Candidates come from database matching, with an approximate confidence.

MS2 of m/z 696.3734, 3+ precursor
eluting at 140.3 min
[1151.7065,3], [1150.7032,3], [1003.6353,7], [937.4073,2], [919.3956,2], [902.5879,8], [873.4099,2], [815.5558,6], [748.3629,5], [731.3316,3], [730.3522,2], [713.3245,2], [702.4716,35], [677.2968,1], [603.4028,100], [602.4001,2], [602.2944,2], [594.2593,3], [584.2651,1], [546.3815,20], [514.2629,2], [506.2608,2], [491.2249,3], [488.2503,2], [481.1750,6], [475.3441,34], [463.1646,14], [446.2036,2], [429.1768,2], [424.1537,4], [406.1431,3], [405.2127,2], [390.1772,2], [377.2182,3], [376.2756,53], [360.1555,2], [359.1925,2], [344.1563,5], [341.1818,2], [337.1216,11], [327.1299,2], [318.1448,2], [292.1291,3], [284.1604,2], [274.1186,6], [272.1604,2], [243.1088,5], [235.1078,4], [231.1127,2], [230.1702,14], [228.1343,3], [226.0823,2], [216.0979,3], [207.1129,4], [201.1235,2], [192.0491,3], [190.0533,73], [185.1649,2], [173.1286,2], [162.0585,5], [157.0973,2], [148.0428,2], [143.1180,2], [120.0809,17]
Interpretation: [Acetyl]-M[Oxidation]FSGLTNQFTSLVGAVK[TMT6plex]
Probability correct: 99%
Alternatives: none
Modifications: acetylation on the N-terminus, oxidation on M1 and a TMT 6/10/11-plex tag on K17
Formula: C91[13C]4H152N21[15N]O28S
Calculated mass: 2086.0972 Da
Precursor mass error: +0.6 ppm
Bond coverage: 14 of 16
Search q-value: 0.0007
Protein match: Synapse-associated protein of 47 kDa (Sap47, Q960T2)
Residues: 1-17
Neutral mass: 2086.098 Da
Order taken from the database: T6-Q8
Fragment ions:
603.4028 → y4
190.0533 → b1
376.2756 → y1
702.4716 → y5
475.3441 → y2
546.3815 → y3
120.0809 → imm. F
230.1702 → intact tag
463.1646 → b4-H2O
337.1216 → b2
902.5879 → y7
1003.6353 → y8
274.1186 → internal FSG-H2O
481.1750 → b4
815.5558 → y6
243.1088 → internal NQ
344.1563 → internal TNQ
162.0585 → a1
207.1129 → internal FS-CO
235.1078 → internal FS
424.1537 → b3
292.1291 → internal FSG
406.1431 → b3-H2O
1151.7065 → y9 iso1
491.2249 → internal TNQF
1150.7032 → y9
228.1343 → internal VGA
216.0979 → internal TN
594.2593 → b5
937.4073 → b8
390.1772 → internal NQF
201.1235 → internal SL
157.0973 → internal VG
359.1925 → internal SGLT
360.1555 → b3-CH4SO
873.4099 → b8-CH4SO
173.1286 → internal SL-CO
919.3956 → b8-H2O
272.1604 → internal GLT
405.2127 → internal FSGL
677.2968 → b6-H2O

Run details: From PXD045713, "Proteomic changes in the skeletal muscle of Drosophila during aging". Sample origin: Drosophila melanogaster. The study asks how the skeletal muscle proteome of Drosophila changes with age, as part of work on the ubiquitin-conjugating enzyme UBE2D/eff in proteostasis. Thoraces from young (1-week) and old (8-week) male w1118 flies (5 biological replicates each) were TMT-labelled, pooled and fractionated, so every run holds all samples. The sample: run type: fraction series; strain: w1118; material: thorax (skeletal muscle), male; mixed conditions: age 1 week and 8 weeks; fraction: 15. Enzyme used for proteolysis: trypsin. Note that the data were acquired on Orbitrap Fusion with HCD fragmentation.